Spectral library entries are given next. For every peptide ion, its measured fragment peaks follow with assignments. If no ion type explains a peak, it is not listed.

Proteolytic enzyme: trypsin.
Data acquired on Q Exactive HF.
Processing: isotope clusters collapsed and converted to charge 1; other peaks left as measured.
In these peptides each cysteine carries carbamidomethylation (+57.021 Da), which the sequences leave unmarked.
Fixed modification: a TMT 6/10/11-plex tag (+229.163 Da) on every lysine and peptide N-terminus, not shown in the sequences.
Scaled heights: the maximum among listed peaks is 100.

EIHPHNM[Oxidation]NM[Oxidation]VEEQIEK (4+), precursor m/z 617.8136
230.169	100 = whole tag
331.215	5 = a1
359.210	16 = b1
368.850	3 = b7³⁺
376.273	46 = y1
406.865	3 = b8³⁺
422.234	3 = b5²⁺
444.298	4 = a2
472.293	14 = b2
479.255	5 = b6²⁺
487.305	10 = y2-H2O
505.315	46 = y2
552.773	3 = b7²⁺
581.357	6 = a3
609.352	27 = b3
609.794	7 = b8²⁺
683.313	3 = b9²⁺
729.429	6 = y4-NH3
746.456	3 = y4
843.460	3 = b5
Probability: 99%